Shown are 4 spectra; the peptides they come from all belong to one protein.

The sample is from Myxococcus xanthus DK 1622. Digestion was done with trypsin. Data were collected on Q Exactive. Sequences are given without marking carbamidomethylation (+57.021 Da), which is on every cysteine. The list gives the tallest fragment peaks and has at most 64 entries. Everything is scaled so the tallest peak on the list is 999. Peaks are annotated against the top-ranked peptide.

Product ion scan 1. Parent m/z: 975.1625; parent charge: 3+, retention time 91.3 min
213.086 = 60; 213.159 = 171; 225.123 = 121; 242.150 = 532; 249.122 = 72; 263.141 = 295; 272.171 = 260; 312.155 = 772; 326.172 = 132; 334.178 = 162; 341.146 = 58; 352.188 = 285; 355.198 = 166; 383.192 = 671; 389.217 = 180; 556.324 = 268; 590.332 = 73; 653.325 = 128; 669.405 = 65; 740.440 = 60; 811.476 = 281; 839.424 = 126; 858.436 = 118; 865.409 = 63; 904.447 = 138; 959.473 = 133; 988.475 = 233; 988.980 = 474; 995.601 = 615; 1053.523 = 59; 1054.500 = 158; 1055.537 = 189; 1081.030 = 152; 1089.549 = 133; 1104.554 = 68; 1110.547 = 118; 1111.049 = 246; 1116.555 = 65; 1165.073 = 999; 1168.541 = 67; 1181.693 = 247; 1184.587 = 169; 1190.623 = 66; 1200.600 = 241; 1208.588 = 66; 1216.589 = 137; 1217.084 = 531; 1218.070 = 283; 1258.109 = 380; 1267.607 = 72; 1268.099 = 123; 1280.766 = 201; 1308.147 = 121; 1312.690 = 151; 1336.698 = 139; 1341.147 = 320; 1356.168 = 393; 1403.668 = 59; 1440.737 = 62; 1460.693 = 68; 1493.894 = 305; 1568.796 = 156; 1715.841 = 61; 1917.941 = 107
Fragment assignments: 272.171 [y2 +PR] | 556.324 [y6] | 669.405 [y7 +L] | 740.440 [y8 +A] | 811.476 [y9 +A] | 1055.537 [y11 +ED] | 1184.587 [y12 +E] | 1312.690 [y13 +K] | 1440.737 [y14 +Q] | 1568.796 [y16 +GA] | 1715.841 [y17 +F] | 858.436 [y17(2+)] | 1917.941 [y19 +AM] | 959.473 [y19(2+)] | 1081.030 [y21(2+) +GW] | 1116.555 [y22(2+) +A] | 1165.073 [y23(2+) +P] | 1200.600 [y24(2+) +A] | 1258.109 [y25(2+) +D] | 1356.168 [y27(2+) +PV] | 904.447 [y27(3+)] | 213.159 [b2 +VI] | 1190.623 [b12-H2O] | 1268.099 [b26-H2O(2+)] | 242.150 [int(ALG)] | 312.155 [int(PVD)] | 383.192 [int(PVDA)]
Candidates, best first:
1. VIPVDAPAGWAMFGAQKEEDAALGGAVPR, firm

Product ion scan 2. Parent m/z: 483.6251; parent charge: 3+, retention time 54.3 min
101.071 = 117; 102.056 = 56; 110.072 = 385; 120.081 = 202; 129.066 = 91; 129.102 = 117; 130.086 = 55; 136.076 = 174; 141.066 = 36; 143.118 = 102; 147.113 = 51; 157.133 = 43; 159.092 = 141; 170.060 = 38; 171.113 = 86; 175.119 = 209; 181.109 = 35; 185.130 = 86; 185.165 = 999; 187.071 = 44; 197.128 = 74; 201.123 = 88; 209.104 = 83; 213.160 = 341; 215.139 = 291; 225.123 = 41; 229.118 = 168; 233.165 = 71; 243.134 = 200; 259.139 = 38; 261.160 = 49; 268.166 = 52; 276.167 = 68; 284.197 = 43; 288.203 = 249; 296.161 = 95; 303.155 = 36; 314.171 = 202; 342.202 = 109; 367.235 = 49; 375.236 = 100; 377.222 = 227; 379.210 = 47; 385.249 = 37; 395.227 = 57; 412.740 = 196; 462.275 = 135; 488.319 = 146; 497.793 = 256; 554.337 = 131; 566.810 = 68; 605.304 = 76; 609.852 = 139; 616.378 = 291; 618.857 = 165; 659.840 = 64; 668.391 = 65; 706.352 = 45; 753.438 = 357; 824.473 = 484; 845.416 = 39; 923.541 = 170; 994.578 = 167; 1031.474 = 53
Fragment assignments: 175.119 [y1 +R] | 276.167 [y2 +T] | 375.236 [y3 +V] | 488.319 [y4 +I] | 616.378 [y5 +Q] | 753.438 [y6 +H] | 377.222 [y6(2+)] | 824.473 [y7 +A] | 412.740 [y7(2+)] | 923.541 [y8 +V] | 462.275 [y8(2+)] | 994.578 [y9 +A] | 497.793 [y9(2+)] | 554.337 [y10(2+) +L] | 618.857 [y11(2+) +E] | 668.391 [y12(2+) +V] | 213.160 [b2 +IV] | 342.202 [b3 +E] | 259.139 [y2-NH3] | 609.852 [y11-H2O(2+)] | 185.165 [a2] | 143.118 [int(AV-CO)] | 157.133 [int(LA-CO)] | 171.113 [int(AV)] | 181.109 [int(AH-CO)] | 185.130 [int(LA)] | 201.123 [int(VT)] | 209.104 [int(AH)] | 215.139 [int(EL-CO)] | 225.123 [int(EL-H2O)] | 229.118 [int(VE)] | 243.134 [int(EL)] | 284.197 [int(LAV)] | 296.161 [int(ELA-H2O)] | 314.171 [int(ELA)] | 379.210 [int(HQI)] | 101.071 [imm. Q] | 102.056 [imm. E] | 110.072 [imm. H]
Candidates, best first:
1. IVELAVAHQIVTR, firm

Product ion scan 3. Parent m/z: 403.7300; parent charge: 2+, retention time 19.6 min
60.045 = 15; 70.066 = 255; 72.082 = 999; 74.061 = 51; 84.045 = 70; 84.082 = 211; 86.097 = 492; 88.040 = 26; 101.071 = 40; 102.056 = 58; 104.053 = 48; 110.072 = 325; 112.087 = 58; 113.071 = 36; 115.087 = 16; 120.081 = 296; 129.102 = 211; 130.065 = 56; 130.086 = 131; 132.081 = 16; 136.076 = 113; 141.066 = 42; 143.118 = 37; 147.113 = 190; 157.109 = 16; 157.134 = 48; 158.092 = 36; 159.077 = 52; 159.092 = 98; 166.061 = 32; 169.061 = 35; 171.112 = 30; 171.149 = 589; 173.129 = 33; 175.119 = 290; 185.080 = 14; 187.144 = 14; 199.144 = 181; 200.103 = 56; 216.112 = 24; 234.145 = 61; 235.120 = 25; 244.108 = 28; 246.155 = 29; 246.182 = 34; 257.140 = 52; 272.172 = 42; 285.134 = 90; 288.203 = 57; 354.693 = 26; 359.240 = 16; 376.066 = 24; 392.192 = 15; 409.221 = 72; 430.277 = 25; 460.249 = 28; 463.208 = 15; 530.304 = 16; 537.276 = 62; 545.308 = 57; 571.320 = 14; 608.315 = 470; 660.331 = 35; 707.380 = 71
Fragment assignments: 175.119 [y1 +R] | 409.221 [y3 +FS] | 537.276 [y4 +Q] | 608.315 [y5 +A] | 707.380 [y6 +V] | 199.144 [b2 +VV] | 545.308 [b5 +AQF] | 157.109 [y1-H2O] | 158.092 [y1-NH3] | 392.192 [y3-NH3] | 171.149 [a2] | 143.118 [int(VA-CO)] | 171.112 [int(VA)] | 200.103 [int(AQ)] | 60.045 [imm. S] | 72.082 [imm. V] | 84.045 [imm. Q-NH3] | 101.071 [imm. Q] | 112.087 [imm. R-NH3] | 120.081 [imm. F]
Candidates, best first:
1. VVAQFSR, firm

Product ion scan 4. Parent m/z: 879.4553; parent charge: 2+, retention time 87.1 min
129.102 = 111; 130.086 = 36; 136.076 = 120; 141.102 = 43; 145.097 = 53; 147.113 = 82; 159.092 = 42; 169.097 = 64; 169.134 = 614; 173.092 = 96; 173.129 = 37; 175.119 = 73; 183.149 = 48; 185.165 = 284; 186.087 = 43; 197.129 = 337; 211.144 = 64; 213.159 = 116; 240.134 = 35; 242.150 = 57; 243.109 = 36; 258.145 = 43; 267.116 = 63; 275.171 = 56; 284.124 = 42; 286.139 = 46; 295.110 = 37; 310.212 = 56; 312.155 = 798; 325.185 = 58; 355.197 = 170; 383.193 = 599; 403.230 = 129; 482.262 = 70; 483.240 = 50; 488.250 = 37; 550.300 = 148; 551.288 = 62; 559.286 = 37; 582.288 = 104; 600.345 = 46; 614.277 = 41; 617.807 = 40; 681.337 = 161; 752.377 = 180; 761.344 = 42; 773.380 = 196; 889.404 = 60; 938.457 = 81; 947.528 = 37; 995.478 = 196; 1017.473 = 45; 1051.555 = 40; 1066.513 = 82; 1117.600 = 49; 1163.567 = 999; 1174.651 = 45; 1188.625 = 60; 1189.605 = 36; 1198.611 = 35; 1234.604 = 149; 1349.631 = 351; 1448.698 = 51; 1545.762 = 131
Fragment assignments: 147.113 [y1 +K] | 275.171 [y2 +Q] | 403.230 [y4 +GA] | 550.300 [y5 +F] | 681.337 [y6 +M] | 752.377 [y7 +A] | 938.457 [y8 +W] | 995.478 [y9 +G] | 1066.513 [y10 +A] | 1163.567 [y11 +P] | 582.288 [y11(2+)] | 1234.604 [y12 +A] | 617.807 [y12(2+)] | 1349.631 [y13 +D] | 1448.698 [y14 +V] | 1545.762 [y15 +P] | 773.380 [y15(2+)] | 213.159 [b2 +VI] | 310.212 [b3 +P] | 129.102 [y1-H2O] | 130.086 [y1-NH3] | 258.145 [y2-NH3] | 185.165 [a2] | 141.102 [int(AP-CO)] | 169.097 [int(AP)] | 169.134 [int(PV-CO)] | 183.149 [int(IP-CO)] | 197.129 [int(PV)] | 211.144 [int(IP)] | 240.134 [int(APA)] | 284.124 [int(DAP)] | 286.139 [int(VDA)] | 312.155 [int(PVD)] | 383.193 [int(PVDA)] | 614.277 [int(PAGWAM)] | 159.092 [imm. W]
Candidates, best first:
1. VIPVDAPAGWAMFGAQK, firm

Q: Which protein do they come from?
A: von Willebrand factor type A domain protein (MXAN_0776, Q1DE81).

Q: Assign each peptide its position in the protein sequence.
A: VVAQFSR (442-448), IVELAVAHQIVTR (554-566), VIPVDAPAGWAMFGAQK (590-606), VIPVDAPAGWAMFGAQKEEDAALGGAVPR (590-618).

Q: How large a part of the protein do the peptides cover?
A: They cover 49 of 860 residues (6%).